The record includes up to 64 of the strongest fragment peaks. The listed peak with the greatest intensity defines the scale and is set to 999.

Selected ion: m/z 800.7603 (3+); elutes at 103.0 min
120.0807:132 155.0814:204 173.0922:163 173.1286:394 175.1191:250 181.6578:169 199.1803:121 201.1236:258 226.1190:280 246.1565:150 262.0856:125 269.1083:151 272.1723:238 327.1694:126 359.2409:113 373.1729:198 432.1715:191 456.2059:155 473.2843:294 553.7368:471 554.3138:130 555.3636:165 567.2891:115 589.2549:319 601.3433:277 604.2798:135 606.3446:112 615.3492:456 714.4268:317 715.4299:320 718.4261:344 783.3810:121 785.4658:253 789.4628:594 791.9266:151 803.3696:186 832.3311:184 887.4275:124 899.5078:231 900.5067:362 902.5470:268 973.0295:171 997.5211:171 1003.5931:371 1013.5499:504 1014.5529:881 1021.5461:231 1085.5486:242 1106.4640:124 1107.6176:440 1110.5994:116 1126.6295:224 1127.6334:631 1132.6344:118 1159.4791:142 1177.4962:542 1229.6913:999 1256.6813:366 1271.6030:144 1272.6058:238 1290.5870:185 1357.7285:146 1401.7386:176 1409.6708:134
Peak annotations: y10 = 1107.6176 | y10^2+ = 554.3138 | y15^2+ = 791.9266 | y2-NH3 = 201.1236 | b5-H2O = 615.3492 | b10-H2O^2+ = 567.2891 | a2 = 199.1803 | Imm-F = 120.0807
Proposed peptides: {"LIDKYQGTMTAAPNFAYALLAK": "60%"}

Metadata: Sample source (organism): Mycobacterium tuberculosis H37Rv. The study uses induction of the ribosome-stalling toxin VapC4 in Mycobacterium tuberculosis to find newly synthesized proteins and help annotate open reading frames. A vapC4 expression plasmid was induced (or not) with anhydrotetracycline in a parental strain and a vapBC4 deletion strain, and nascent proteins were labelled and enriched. The digestion used trypsin. Tandem mass spectra were obtained on Orbitrap Eclipse.